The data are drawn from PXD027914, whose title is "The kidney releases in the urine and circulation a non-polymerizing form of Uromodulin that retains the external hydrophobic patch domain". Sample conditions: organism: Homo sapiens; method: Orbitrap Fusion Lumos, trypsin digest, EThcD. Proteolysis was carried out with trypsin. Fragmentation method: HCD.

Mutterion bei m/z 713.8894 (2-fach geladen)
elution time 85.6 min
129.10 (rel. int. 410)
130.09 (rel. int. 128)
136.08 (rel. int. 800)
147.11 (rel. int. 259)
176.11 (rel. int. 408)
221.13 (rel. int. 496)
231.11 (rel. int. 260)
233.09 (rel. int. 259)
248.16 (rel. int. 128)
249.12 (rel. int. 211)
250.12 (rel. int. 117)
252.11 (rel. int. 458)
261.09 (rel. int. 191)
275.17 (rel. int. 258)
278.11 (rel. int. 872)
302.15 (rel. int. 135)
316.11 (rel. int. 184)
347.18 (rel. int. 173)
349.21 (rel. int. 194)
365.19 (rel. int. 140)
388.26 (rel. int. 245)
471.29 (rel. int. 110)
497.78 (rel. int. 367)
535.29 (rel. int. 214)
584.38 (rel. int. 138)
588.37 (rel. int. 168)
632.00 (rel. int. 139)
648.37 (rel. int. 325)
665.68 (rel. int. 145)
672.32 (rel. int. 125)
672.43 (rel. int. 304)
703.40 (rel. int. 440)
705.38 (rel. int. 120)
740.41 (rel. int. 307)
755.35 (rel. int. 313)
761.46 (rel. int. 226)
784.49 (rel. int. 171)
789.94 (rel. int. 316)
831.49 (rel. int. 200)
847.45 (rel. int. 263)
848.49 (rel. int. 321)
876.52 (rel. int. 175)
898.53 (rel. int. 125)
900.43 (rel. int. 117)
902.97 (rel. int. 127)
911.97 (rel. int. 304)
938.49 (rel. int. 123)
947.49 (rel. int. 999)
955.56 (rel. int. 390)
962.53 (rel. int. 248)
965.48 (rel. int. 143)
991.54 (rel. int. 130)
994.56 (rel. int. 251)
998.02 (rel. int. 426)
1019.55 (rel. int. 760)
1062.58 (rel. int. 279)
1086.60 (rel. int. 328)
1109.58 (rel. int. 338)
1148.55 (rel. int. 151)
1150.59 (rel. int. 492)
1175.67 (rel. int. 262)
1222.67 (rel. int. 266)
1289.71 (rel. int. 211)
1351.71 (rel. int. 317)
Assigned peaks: 147.11: y1, 248.16: y2, 349.21: y3, 672.43: y6, 876.52: y8, 991.54: y9, 1062.58: y10, 1175.67: y11, 1289.71: y12, 252.11: b2, 365.19: b3, 755.35: b7, 965.48: b9, 129.10: y1-H2O, 130.09: y1-NH3, 347.18: b3-H2O, 705.38: p-NH3^2
Proposed peptides:
1. HNLADGFPLLTTK	almost certain, 99%
Elemental formula: C65H103N17O19
Calculated monoisotopic mass: 1425.7616 Da
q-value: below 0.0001
Likely interfering peptide: YNMGNSLLM[Oxidation]IGAK, charge 2, m/z 714.36; its peaks: 275.17: y3, 278.11: b2, 388.26: y4, 535.29: y5, 648.37: y6, 761.46: y7, 848.49: y8, 962.53: y9, 1019.55: y10, 1150.59: y11